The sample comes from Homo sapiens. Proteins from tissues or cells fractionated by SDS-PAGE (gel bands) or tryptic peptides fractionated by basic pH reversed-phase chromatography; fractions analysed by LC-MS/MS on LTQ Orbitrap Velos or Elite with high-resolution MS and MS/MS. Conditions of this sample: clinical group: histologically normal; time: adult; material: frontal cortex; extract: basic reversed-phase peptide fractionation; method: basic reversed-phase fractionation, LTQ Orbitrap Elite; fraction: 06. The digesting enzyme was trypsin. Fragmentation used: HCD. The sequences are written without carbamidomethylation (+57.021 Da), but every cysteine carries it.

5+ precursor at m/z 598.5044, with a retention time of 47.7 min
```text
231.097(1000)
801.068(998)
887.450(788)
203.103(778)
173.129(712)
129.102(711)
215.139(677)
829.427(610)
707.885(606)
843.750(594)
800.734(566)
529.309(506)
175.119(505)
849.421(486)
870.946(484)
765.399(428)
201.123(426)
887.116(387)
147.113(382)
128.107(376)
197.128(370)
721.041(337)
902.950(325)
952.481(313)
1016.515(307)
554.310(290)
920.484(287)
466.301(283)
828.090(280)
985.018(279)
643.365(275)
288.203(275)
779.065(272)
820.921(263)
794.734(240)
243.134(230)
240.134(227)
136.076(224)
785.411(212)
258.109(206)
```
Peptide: VTELEQEKQVM(+15.99)QDELDRKEEQVLR
Confidence in the match: 99%
Modified residues: oxidation on M11 | Theoretical neutral mass: 2987.4870 Da | Explained intensity: 46% | Source protein: Unconventional myosin-Va (MYO5A, Q9Y4I1) | Organism: Homo sapiens | Precursor neutral mass: 2987.486 Da
Matched peaks: a2 at 173.129, y1 at 175.119, b2 at 201.123, y2 at 288.203, y8(2+) at 529.309, y10(2+) at 643.365, y11(2+) at 707.885, y12(2+) at 765.399, y13-17(2+) at 820.921, y13(2+) at 829.427, y20(3+) at 849.421, y14-64(2+) at 870.946, y21(3+) at 887.116, y21(3+) 13C at 887.450, y14(2+) at 902.950, y15-64(2+) at 920.484, y15(2+) at 952.481, y16(2+) at 1016.515